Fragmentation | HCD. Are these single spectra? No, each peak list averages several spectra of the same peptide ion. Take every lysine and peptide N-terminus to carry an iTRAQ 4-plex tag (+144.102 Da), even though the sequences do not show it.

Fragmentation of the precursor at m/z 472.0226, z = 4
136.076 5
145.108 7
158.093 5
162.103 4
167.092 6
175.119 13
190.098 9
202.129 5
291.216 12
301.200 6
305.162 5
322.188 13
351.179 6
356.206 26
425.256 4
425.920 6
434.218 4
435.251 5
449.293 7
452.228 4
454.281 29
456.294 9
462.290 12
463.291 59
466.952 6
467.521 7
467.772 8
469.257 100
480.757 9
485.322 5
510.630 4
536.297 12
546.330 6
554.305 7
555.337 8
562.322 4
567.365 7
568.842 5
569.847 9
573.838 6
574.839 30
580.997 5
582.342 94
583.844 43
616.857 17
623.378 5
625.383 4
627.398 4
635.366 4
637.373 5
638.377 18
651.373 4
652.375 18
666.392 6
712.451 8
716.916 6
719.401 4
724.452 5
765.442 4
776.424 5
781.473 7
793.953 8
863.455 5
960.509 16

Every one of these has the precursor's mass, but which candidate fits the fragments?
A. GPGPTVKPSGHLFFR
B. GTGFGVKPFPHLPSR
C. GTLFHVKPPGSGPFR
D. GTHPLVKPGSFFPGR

Answer: A (GPGPTVKPSGHLFFR).

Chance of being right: 0.99
Peak assignments:
175.12: y1
322.19: y2
469.26: y3
582.34: y4
719.40: y5
776.42: y6
863.46: y7
960.51: y8
480.76: y8^2
616.86: y9^2
666.39: y10^2
716.92: y11^2
765.44: y12^2
510.63: y12^3
793.95: y13^2
202.13: b1
356.21: b3
554.31: b5
463.29: b7^2
555.34: b9^2
583.84: b10^2
652.38: b11^2
435.25: b11^3
158.09: y1-NH3
305.16: y2-NH3
452.23: y3-NH3
536.30: b5-H2O
635.37: b6-H2O
454.28: b7-H2O^2
546.33: b9-H2O^2
574.84: b10-H2O^2
467.52: precursor-H2O^4
467.77: precursor-NH3^4
724.45: int. PGPTVK
145.11: whole tag